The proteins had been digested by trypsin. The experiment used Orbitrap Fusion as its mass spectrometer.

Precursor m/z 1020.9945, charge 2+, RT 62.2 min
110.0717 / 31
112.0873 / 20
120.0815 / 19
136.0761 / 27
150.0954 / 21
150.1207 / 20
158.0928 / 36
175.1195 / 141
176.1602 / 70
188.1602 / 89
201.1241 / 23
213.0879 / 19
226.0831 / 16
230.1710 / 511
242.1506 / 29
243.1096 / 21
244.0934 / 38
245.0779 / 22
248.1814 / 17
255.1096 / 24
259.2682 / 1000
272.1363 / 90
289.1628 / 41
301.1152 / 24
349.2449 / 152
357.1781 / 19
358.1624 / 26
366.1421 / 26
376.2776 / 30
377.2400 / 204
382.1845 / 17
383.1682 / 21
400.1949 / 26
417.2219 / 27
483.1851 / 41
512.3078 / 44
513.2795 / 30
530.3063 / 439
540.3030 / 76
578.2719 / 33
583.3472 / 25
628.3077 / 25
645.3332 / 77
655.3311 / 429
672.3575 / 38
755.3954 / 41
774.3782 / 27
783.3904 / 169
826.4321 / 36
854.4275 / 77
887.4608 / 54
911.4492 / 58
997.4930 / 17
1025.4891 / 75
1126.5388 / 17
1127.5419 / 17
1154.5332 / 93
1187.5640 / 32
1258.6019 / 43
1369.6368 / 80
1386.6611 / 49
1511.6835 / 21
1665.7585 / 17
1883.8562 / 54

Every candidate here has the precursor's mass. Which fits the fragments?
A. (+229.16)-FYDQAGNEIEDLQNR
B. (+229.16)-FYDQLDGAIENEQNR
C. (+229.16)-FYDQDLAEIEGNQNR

(+229.16)-FYDQAGNEIEDLQNR, listed as A.

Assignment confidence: 0.99
Peaks accounted for: immonium R-NH3 at 112.0873, immonium F at 120.0815, immonium Y at 136.0761, y1-NH3 at 158.0928, y1 at 175.1195, whole tag at 230.1710, internal-LQ at 242.1506, internal-QN at 243.1096, internal-DQ at 244.0934, internal-ED at 245.0779, y2-NH3 at 272.1363, y2 at 289.1628, internal-GNE at 301.1152, a1 at 349.2449, internal-NEI at 357.1781, internal-IED at 358.1624, b1 at 377.2400, y3-NH3 at 400.1949, y3 at 417.2219, a2 at 512.3078, y4-NH3 at 513.2795, y4 at 530.3063, b2 at 540.3030, y5-NH3 at 628.3077, y5 at 645.3332, b3 at 655.3311, a4 at 755.3954, y6 at 774.3782, b4 at 783.3904, a5 at 826.4321, b5 at 854.4275, y7 at 887.4608, b6 at 911.4492, a7 at 997.4930, b7 at 1025.4891, a8 at 1126.5388, a8 M+1 at 1127.5419, b8 at 1154.5332, y10 at 1187.5640, y11 at 1258.6019, y12-NH3 at 1369.6368, y12 at 1386.6611, b11 at 1511.6835